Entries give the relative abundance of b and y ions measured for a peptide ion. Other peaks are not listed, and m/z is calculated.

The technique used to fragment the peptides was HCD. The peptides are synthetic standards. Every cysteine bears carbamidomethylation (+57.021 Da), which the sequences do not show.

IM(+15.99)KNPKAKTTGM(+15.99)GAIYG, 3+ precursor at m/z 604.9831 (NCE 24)
239.103	509	y2
261.127	32	b2
352.187	41	y3
503.265	29	b4
731.381	288	b14 2+
785.350	45	y8
787.923	999	b15 2+
869.455	38	b16 2+

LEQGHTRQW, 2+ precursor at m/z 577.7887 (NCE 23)
205.097	36	y1
243.134	216	b2
333.156	86	y2
371.193	133	b3
411.714	47	b7 2+
428.214	68	b4
456.725	999	y7 2+
475.744	634	b8 2+
489.257	141	y3
521.247	277	y8 2+
565.273	212	b5
590.305	247	y4
666.321	84	b6
727.363	191	y5
784.385	412	y6
822.422	182	b7
912.443	332	y7
950.480	44	b8

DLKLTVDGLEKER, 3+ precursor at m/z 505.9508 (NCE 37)
175.119	389	y1
216.632	35	y3 2+
229.118	89	b2
281.153	50	y4 2+
286.176	19	b5 2+
304.162	232	y2
337.695	95	y5 2+
357.213	78	b3
366.206	550	y6 2+
393.224	14	b7 2+
423.719	301	y7 2+
432.257	598	y3
470.297	190	b4
473.254	262	y8 2+
523.777	537	y9 2+
561.299	999	y4
571.345	208	b5
580.320	488	y10 2+
644.367	284	y11 2+
670.413	51	b6
674.383	171	y5
731.405	705	y6
785.440	28	b7
842.462	56	b8
846.432	936	y7
945.500	309	y8
1046.548	282	y9
1159.632	85	y10

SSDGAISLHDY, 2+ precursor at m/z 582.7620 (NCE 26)
175.071	349	b2
182.081	32	y1
290.098	124	b3
297.108	49	y2
347.120	95	b4
374.187	19	y6 2+
418.157	338	b5
434.167	367	y3
434.712	4	b9 2+
438.217	5	y8 2+
492.225	18	b10 2+
495.730	30	y9 2+
531.241	120	b6
539.246	28	y10 2+
547.251	145	y4
618.273	19	b7
634.283	999	y5
747.367	881	y6
818.404	196	y7
868.416	27	b9
875.426	489	y8
983.443	16	b10
990.453	640	y9
1077.485	41	y10

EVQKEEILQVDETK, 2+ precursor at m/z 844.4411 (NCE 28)
147.113	179	y1
229.118	47	b2
248.160	545	y2
357.177	264	b3
377.203	266	y3
485.266	71	b8 2+
485.272	71	b4
492.230	467	y4
591.298	399	y5
614.314	222	b5
666.356	424	y11 2+
719.357	501	y6
730.386	448	y12 2+
743.357	181	b6
779.920	169	y13 2+
832.441	821	y7
856.441	279	b7
945.525	371	y8
969.525	178	b8
1074.568	619	y9
1097.584	157	b9
1196.652	151	b10
1203.610	999	y10
1311.679	140	b11
1331.705	515	y11
1440.722	121	b12